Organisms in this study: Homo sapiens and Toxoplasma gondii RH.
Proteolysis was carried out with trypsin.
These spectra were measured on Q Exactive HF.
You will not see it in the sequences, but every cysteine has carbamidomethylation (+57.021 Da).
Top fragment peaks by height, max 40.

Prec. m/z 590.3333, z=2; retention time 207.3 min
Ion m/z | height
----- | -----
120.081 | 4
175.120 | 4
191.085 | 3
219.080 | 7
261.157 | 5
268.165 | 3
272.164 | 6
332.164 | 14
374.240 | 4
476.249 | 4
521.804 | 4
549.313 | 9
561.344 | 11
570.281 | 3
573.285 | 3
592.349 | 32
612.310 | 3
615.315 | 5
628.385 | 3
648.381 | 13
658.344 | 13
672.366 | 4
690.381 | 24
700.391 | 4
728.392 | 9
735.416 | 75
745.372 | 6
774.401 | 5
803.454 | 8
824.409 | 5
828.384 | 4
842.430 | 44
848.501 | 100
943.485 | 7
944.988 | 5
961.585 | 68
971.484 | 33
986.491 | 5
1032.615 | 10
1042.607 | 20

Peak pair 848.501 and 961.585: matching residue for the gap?
Gap of 113.084 observed, consistent with residue mass 113.084 for leucine or isoleucine (L/I).

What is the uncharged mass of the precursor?
That works out to 1178.652 Da: (m/z − 1.00728) × 2.

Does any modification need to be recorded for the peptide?
Yes, the peptide has oxidation on M1.

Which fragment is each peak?
y1+ +R at 175.120; y4+ +FLN at 549.313; y5+ +V at 648.381; y6+ +S at 735.416; y7+ +L at 848.501; y8+ +L at 961.585; y9+ +A at 1032.615; b2+ +M[+15.9949]A at 219.080; b3+ +L at 332.164; b3-CH4SO+ at 268.165; a2+ at 191.085; F immonium at 120.081

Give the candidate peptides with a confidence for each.
  M[+15.9949]ALLSVFLNR (firm, 99%)

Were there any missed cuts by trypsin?
Zero.

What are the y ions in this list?
y1, y4, y5, y6, y7, y8 and y9.